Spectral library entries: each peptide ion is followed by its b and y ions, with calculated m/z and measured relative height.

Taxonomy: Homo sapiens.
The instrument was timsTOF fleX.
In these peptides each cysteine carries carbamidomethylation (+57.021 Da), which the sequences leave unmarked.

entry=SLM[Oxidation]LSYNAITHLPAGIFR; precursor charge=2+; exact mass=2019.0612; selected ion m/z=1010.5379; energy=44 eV
| Mass | Rel. Int. | annotation |
| ----- | ----- | ----- |
| 348.159 | 840 | b3 |
| 461.243 | 734 | b4 |
| 563.330 | 1000 | y5 |
| 660.383 | 617 | y6 |
| 773.467 | 809 | y7 |
| 910.526 | 223 | y8 |
| 1009.502 | 627 | b9 |
| 1011.573 | 553 | y9 |
| 1124.657 | 149 | y10 |
| 1247.609 | 255 | b11 |
| 1309.738 | 234 | y12 |

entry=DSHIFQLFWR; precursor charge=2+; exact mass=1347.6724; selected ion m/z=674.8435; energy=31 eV
| Mass | Rel. Int. | annotation |
| ----- | ----- | ----- |
| 340.125 | 504 | b3 |
| 361.198 | 457 | y2 |
| 453.209 | 1000 | b4 |
| 508.267 | 636 | y3 |
| 600.278 | 403 | b5 |
| 621.351 | 473 | y4 |
| 728.336 | 333 | b6 |
| 749.409 | 395 | y5 |
| 841.420 | 589 | b7 |
| 896.478 | 806 | y6 |
| 1009.562 | 426 | y7 |

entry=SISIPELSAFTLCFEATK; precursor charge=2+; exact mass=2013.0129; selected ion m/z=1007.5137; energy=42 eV
| Mass | Rel. Int. | annotation |
| ----- | ----- | ----- |
| 248.160 | 467 | y2 |
| 288.155 | 1000 | b3 |
| 401.239 | 128 | b4 |
| 448.240 | 426 | y4 |
| 595.309 | 297 | y5 |
| 627.335 | 354 | b6 |
| 740.419 | 379 | b7 |
| 755.339 | 590 | y6 |
| 827.451 | 302 | b8 |
| 868.423 | 390 | y7 |
| 898.488 | 533 | b9 |
| 969.471 | 344 | y8 |
| 1045.556 | 113 | b10 |
| 1116.539 | 251 | y9 |
| 1146.604 | 87 | b11 |
| 1187.577 | 210 | y10 |
| 1274.609 | 267 | y11 |
| 1387.693 | 272 | y12 |
| 1613.788 | 220 | y14 |

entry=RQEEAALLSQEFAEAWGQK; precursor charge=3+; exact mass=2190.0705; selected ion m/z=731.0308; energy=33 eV
| Mass | Rel. Int. | annotation |
| ----- | ----- | ----- |
| 275.171 | 369 | y2 |
| 332.193 | 218 | y3 |
| 399.709 | 542 | b7++ |
| 456.251 | 542 | b8++ |
| 468.732 | 402 | y8++ |
| 499.767 | 671 | b9++ |
| 518.272 | 373 | y4 |
| 533.254 | 325 | y9++ |
| 543.252 | 461 | b4 |
| 563.796 | 387 | b10++ |
| 589.309 | 277 | y5 |
| 597.283 | 336 | y10++ |
| 614.289 | 96 | b5 |
| 628.318 | 292 | b11++ |
| 640.799 | 340 | y11++ |
| 685.326 | 251 | b6 |
| 701.852 | 310 | b12++ |
| 718.352 | 517 | y6 |
| 737.370 | 85 | b13++ |
| 789.389 | 1000 | y7 |
| 789.402 | 306 | y14++ |
| 798.410 | 889 | b7 |
| 801.892 | 358 | b14++ |
| 837.410 | 144 | b15++ |
| 911.495 | 749 | b8 |
| 936.457 | 472 | y8 |
| 958.961 | 362 | b17++ |
| 998.527 | 255 | b9 |
| 1065.500 | 661 | y9 |
| 1126.585 | 225 | b10 |
| 1193.559 | 199 | y10 |
| 1255.628 | 207 | b11 |
| 1280.591 | 129 | y11 |
| 1393.675 | 125 | y12 |
| 1402.696 | 192 | b12 |
| 1673.813 | 92 | b15 |

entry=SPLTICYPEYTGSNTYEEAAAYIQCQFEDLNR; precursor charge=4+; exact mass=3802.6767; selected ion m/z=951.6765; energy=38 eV
| Mass | Rel. Int. | annotation |
| ----- | ----- | ----- |
| 289.162 | 1000 | y2 |
| 402.246 | 637 | y3 |
| 512.308 | 363 | b5 |
| 517.273 | 555 | y4 |
| 541.240 | 575 | y8++ |
| 605.269 | 760 | y9++ |
| 646.315 | 781 | y5 |
| 661.812 | 658 | y10++ |
| 672.339 | 527 | b6 |
| 793.384 | 507 | y6 |
| 835.402 | 665 | b7 |
| 914.420 | 548 | y15++ |
| 921.442 | 445 | y7 |
| 932.455 | 671 | b8 |
| 1060.473 | 651 | y17++ |
| 1061.497 | 336 | b9 |
| 1081.473 | 171 | y8 |
| 1209.532 | 322 | y9 |
| 1224.561 | 144 | b10 |
| 1240.045 | 343 | y21++ |
| 1290.569 | 719 | y22++ |
| 1322.616 | 356 | y10 |
| 1325.608 | 137 | b11 |
| 1469.662 | 178 | b13 |
| 1485.679 | 390 | y11 |

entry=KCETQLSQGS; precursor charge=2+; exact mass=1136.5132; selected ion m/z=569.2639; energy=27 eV
| Mass | Rel. Int. | annotation |
| ----- | ----- | ----- |
| 291.130 | 1000 | y3 |
| 378.162 | 287 | y4 |
| 418.175 | 315 | b3 |
| 491.246 | 494 | y5 |
| 519.223 | 360 | b4 |
| 619.305 | 455 | y6 |
| 647.282 | 388 | b5 |
| 720.352 | 629 | y7 |
| 760.366 | 399 | b6 |
| 847.398 | 629 | b7 |
| 849.395 | 79 | y8 |
| 975.456 | 483 | b8 |

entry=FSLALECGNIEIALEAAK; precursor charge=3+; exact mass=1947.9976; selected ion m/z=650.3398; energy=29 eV
| Mass | Rel. Int. | annotation |
| ----- | ----- | ----- |
| 235.108 | 315 | b2 |
| 289.187 | 452 | y3 |
| 418.230 | 371 | y4 |
| 422.742 | 482 | y8++ |
| 531.314 | 1000 | y5 |
| 532.313 | 934 | b5 |
| 602.351 | 416 | y6 |
| 644.832 | 427 | y12++ |
| 661.356 | 239 | b6 |
| 709.353 | 502 | y13++ |
| 715.435 | 421 | y7 |
| 765.895 | 462 | y14++ |
| 801.414 | 360 | y15++ |
| 844.477 | 508 | y8 |
| 857.956 | 487 | y16++ |
| 878.408 | 117 | b8 |
| 957.562 | 391 | y9 |
| 992.451 | 284 | b9 |
| 1105.535 | 259 | b10 |
| 1128.626 | 178 | y11 |
| 1234.577 | 310 | b11 |
| 1288.657 | 335 | y12 |

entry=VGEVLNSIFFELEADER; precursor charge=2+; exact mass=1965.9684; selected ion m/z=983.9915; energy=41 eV
| Mass | Rel. Int. | annotation |
| ----- | ----- | ----- |
| 286.140 | 462 | b3 |
| 304.162 | 494 | y2 |
| 385.208 | 127 | b4 |
| 419.188 | 633 | y3 |
| 490.226 | 639 | y4 |
| 498.292 | 557 | b5 |
| 612.335 | 158 | b6 |
| 619.268 | 386 | y5 |
| 699.367 | 342 | b7 |
| 732.352 | 310 | y6 |
| 812.451 | 588 | b8 |
| 861.395 | 1000 | y7 |
| 959.520 | 177 | b9 |
| 1008.463 | 342 | y8 |
| 1106.588 | 285 | b10 |
| 1155.532 | 557 | y9 |
| 1235.631 | 348 | b11 |
| 1268.616 | 335 | y10 |
| 1348.715 | 63 | b12 |
| 1355.648 | 310 | y11 |
| 1469.691 | 184 | y12 |
| 1582.775 | 291 | y13 |

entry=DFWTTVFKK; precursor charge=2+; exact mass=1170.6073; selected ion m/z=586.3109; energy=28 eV
| Mass | Rel. Int. | annotation |
| ----- | ----- | ----- |
| 275.208 | 588 | y2 |
| 422.276 | 435 | y3 |
| 449.182 | 710 | b3 |
| 521.345 | 313 | y4 |
| 622.392 | 718 | y5 |
| 723.440 | 1000 | y6 |
| 909.519 | 450 | y7 |

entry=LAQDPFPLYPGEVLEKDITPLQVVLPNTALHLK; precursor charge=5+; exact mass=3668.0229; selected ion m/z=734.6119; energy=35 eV
| Mass | Rel. Int. | annotation |
| ----- | ----- | ----- |
| 397.256 | 420 | y3 |
| 428.214 | 354 | b4 |
| 447.264 | 605 | y8++ |
| 525.267 | 395 | b5 |
| 581.377 | 149 | y5 |
| 602.874 | 754 | y11++ |
| 666.904 | 128 | y12++ |
| 672.335 | 364 | b6 |
| 769.388 | 539 | b7 |
| 882.472 | 251 | b8 |
| 893.520 | 1000 | y8 |
| 956.988 | 297 | b17++ |
| 1006.604 | 261 | y9 |
| 1045.535 | 554 | b9 |
| 1105.673 | 118 | y10 |
| 1204.741 | 292 | y11 |
| 1312.755 | 267 | y24++ |